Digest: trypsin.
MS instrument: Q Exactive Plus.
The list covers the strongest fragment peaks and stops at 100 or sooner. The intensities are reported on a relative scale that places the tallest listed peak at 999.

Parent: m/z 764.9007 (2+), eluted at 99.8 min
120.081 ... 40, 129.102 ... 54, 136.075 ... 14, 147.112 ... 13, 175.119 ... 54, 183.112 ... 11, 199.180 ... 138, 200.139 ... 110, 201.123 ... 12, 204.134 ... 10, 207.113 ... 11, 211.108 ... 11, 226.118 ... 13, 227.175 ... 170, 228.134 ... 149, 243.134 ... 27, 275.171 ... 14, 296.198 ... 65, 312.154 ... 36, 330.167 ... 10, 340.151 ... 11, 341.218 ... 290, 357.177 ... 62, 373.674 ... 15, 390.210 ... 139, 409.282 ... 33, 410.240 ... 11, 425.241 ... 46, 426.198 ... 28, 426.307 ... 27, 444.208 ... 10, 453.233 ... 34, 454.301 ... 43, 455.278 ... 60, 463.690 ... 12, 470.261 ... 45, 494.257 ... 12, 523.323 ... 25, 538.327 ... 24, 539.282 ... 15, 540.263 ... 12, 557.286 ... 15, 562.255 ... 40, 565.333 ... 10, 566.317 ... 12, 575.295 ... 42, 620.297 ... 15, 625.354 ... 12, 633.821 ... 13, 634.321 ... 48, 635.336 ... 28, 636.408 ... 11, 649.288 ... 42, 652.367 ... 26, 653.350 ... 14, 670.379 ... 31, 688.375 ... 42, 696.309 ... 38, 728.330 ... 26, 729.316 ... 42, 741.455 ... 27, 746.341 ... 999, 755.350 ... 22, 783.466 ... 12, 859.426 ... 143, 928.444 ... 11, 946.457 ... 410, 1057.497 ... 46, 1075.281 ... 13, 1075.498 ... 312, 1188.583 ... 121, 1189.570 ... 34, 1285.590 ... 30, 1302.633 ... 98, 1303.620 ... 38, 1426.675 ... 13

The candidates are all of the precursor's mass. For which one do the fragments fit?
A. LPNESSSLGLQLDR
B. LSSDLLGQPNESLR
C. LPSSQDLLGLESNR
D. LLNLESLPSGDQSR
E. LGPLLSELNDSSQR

D. Compare the matched b and y ions: 1 for A, 2 for B, 1 for C, 16 for D and 2 for E.

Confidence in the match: confident, 99%
Matched peaks: 175.119 [y1+] | 183.112 [internal SL-H2O] | 199.180 [a2+] | 200.139 [internal LN-CO] | 201.123 [internal SL] | 227.175 [b2+] | 228.134 [internal LN] | 243.134 [internal LE] | 312.154 [internal LES-H2O] | 330.167 [internal LES] | 341.218 [b3+] | 357.177 [internal NLE] | 373.674 [y7++] | 390.210 [y3+] | 426.307 [a4+] | 444.208 [internal NLES] | 454.301 [b4+] | 470.261 [internal LNLE] | 562.255 [y5+] | 565.333 [b5-H2O+] | 566.317 [b5-NH3+] | 649.288 [y6+] | 652.367 [b6-H2O+] | 653.350 [b6-NH3+] | 670.379 [b6+] | 728.330 [y7-H2O+] | 729.316 [y7-NH3+] | 746.341 [y7+] | 783.466 [b7+] | 859.426 [y8+] | 928.444 [y9-H2O+] | 946.457 [y9+] | 1057.497 [y10-H2O+] | 1075.498 [y10+] | 1188.583 [y11+] | 1285.590 [y12-NH3+] | 1302.633 [y12+]